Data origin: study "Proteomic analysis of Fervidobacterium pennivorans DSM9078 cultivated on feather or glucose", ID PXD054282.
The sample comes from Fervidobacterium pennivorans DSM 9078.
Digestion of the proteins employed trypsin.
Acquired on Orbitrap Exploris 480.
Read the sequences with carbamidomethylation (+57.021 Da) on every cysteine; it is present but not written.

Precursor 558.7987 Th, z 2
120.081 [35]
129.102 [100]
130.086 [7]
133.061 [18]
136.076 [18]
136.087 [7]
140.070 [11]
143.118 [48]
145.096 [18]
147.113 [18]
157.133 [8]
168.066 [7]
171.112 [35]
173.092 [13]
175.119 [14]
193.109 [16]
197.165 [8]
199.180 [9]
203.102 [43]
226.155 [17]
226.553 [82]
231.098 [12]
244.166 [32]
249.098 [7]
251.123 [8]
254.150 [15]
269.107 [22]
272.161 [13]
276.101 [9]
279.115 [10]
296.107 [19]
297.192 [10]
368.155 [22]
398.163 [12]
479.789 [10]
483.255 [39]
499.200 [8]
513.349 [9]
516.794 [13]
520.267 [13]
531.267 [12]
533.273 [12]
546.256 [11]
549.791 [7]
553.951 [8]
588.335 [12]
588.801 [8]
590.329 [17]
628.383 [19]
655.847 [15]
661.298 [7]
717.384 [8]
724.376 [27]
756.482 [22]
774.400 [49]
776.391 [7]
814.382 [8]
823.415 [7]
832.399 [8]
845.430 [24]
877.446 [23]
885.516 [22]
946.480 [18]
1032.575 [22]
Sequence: GLTAGEAEQLK
Certainty: 0.99
Share of listed intensity explained: 33% | Bond coverage: 6 of 10 | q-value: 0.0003 | Protein's organism: Fervidobacterium pennivorans
What each peak is: y1 = 147.11; y5 = 588.34; y6 = 717.38; y7 = 774.40; y8 = 845.43; y9 = 946.48; b2 = 171.11; b3 = 272.16; y1-H2O = 129.10; y1-NH3 = 130.09; b3-H2O = 254.15; a2 = 143.12; a3 = 244.17; precursor-H2O++ = 549.79